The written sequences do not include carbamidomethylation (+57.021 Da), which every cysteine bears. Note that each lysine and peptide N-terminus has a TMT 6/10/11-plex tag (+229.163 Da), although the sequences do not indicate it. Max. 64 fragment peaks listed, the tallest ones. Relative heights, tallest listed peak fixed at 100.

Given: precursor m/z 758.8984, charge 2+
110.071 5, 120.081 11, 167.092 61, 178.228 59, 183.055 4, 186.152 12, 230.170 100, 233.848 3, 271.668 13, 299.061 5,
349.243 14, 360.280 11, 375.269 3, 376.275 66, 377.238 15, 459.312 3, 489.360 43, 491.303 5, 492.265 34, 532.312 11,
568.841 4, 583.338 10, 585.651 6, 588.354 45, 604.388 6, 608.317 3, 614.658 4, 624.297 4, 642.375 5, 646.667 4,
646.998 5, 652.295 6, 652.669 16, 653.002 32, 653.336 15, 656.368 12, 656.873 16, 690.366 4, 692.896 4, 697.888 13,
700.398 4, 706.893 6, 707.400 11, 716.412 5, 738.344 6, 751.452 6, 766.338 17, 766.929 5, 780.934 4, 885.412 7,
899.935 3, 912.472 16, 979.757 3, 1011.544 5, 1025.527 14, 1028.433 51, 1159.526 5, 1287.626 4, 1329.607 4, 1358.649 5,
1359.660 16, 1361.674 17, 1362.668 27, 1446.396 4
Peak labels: Imm-F 120.081, tag ion 230.170, a1 349.243, y1 376.275, b1 377.238, y2 489.360, b2 492.265, y3 604.388, a3 624.297, b3 652.295, a4 738.344, y4 751.452, b4 766.338, y6 1025.527, b6 1028.433
ID: FDCNFDLK (0.99)
Calculated mass: 1515.7797 Da
Matched intensity: 42%
Bond coverage: 7 of 7
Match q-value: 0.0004
Protein: E3 ubiquitin-protein ligase RNF167 (Rnf167, Q5XIL0)
Location: 90-97
Precursor neutral mass: 1515.782 Da

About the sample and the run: Origin (species): Rattus norvegicus. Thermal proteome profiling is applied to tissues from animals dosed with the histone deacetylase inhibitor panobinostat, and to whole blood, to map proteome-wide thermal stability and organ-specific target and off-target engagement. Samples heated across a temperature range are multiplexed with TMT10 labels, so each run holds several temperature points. Protease: trypsin. These are HCD spectra acquired on Q Exactive.